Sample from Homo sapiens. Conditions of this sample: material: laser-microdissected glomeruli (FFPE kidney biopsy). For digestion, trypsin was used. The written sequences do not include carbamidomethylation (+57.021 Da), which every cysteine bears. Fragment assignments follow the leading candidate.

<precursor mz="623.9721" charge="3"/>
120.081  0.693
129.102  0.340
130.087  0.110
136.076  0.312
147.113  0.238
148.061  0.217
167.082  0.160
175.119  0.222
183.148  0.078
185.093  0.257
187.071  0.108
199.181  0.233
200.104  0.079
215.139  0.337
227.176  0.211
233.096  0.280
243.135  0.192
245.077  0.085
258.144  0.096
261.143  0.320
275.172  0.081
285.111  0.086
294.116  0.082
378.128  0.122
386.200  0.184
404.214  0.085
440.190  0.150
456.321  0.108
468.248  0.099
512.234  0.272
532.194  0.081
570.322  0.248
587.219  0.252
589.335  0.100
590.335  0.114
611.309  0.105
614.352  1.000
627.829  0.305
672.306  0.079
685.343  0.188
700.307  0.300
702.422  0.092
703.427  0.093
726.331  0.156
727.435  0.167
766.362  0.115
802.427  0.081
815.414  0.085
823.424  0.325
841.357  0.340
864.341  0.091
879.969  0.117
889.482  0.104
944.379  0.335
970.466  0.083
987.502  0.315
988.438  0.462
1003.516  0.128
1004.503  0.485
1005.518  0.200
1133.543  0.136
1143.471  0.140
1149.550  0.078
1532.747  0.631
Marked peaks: y1-18 = 129.102, y1-17 = 130.087, y1 = 147.113, y2-17 = 258.144, y2 = 275.172, b5-18^2+ = 285.111, b5^2+ = 294.116, y3-18 = 386.200, y3 = 404.214, b4 = 440.190, int PLEQ = 468.248, b5 = 587.219, y5 = 614.352, b6 = 700.307, y6 = 727.435, b8 = 944.379, b10 = 1143.471
First choice: HSQSM(+15.99)IEDAQLPLEQK
Confidence in the match: near certain
PTMs: oxidation on M5; Error: +0.3 ppm; Bonds covered: 9 of 15; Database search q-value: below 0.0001; Species: Homo sapiens; Observed mass: 1868.894 Da; Residues the ladder does not order: H1-S4, E7-D8, A9-Q10, P12-L13